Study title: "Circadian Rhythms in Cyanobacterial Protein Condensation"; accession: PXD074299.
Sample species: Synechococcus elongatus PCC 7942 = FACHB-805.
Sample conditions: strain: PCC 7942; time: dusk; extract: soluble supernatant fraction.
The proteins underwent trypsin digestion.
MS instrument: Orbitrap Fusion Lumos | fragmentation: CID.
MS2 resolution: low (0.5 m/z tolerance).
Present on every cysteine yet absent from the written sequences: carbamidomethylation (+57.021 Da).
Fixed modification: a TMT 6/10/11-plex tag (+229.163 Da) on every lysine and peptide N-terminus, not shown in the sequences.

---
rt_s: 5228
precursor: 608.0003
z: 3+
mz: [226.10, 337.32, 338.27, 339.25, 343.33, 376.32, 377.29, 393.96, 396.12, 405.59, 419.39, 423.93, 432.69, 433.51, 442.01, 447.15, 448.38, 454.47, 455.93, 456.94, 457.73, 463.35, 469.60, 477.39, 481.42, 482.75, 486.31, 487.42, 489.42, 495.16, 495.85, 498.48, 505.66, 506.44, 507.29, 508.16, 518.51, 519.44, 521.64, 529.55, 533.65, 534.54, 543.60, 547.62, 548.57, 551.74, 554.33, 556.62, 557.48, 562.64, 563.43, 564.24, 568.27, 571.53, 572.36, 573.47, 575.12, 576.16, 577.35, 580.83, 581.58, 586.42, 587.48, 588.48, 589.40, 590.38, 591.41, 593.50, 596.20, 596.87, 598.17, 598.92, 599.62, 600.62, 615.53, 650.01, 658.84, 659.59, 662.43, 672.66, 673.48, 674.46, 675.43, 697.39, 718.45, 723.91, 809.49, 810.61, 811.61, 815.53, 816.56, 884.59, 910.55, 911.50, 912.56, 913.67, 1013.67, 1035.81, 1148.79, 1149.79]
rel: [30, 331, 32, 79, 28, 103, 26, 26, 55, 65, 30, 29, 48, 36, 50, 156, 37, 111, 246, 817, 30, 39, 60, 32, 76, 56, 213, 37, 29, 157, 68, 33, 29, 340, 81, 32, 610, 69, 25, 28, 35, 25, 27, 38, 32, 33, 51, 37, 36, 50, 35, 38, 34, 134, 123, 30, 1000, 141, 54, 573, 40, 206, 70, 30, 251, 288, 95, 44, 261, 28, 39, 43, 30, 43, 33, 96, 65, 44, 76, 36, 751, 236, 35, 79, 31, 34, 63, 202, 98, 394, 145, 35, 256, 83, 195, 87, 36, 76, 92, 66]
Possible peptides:
- LTMSM(ox)TPPLVSMLR (confidence 85%)
- LTM(ox)SMTPPLVSMLR (confidence 15%)
Formula: C76[13C]4H141N18[15N]O22S3 | Mass error: +1.4 ppm | Intensity explained: 30% | Cleavages seen: 7 of 13 | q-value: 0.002 | Protein match: Uncharacterized protein (Synpcc7942_1889, Q31M00) | Location: 58-71 | Species: Synechococcus elongatus | Stretches of unproven order: T2-S4, L9-V10, S11-R14
Labelled peaks under the best match: 456.94 y8^2; 580.83 y10^2; 815.53 y7; 506.44 y4; 910.55 b6; 455.93 b6^2; 912.56 y8; 816.56 y7+i; 650.01 b10-H2O^2; 913.67 y8+i; 911.50 b6+i; 662.43 b4; 809.49 b5; 1013.67 y9; 718.45 y6; 343.33 b1